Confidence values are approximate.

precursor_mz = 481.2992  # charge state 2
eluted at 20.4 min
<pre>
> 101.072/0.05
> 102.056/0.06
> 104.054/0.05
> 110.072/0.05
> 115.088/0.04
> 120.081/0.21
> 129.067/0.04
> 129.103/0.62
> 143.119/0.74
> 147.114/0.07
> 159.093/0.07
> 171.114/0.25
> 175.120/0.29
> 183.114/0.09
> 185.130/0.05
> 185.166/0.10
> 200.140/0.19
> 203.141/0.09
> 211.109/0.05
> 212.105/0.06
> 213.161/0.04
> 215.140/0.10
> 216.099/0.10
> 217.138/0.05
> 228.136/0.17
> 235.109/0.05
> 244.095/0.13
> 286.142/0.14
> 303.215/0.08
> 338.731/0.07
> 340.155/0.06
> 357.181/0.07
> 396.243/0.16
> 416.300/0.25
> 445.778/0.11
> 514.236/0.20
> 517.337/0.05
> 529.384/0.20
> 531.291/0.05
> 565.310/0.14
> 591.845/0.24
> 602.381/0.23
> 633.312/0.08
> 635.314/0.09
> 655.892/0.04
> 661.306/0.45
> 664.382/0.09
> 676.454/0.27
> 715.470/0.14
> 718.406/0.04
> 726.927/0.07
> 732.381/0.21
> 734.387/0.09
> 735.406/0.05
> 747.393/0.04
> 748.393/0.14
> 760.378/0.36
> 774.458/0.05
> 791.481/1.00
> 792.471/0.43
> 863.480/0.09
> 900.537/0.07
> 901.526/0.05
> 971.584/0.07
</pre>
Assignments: [(175.12, "y1 +R"), (303.22, "y2 +K"), (416.30, "y3 +L"), (529.38, "y4 +L"), (676.45, "y5 +F"), (338.73, "y5^2"), (791.48, "y6 +D"), (396.24, "y6^2"), (445.78, "y7^2 +V"), (171.11, "b2 +AV"), (286.14, "b3 +D"), (774.46, "y6-NH3"), (143.12, "a2"), (120.08, "imm(F)")]
Plausible peptides:
1) AVDFLLKR (99%)
Formula: C45H76N12O11; Matched intensity: 39%; Protein match: ATPase (DEACI_0020, A0A8S0W1J7); Measured neutral mass: 960.584 Da

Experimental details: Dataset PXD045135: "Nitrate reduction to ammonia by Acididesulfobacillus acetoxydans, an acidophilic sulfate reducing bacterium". organism=Acididesulfobacillus acetoxydans. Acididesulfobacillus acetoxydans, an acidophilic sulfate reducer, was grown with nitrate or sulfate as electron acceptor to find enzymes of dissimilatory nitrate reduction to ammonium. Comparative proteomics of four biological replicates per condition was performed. Recorded for this sample: strain: DSM 29876; material: cells; medium: anoxic basal medium with glycerol and yeast extract; time: mid-exponential phase; treatment: nitrate as electron acceptor (20 mM nitrate). enzyme=trypsin. The fragmentation method was HCD, and the measurements were made on Orbitrap Exploris 480.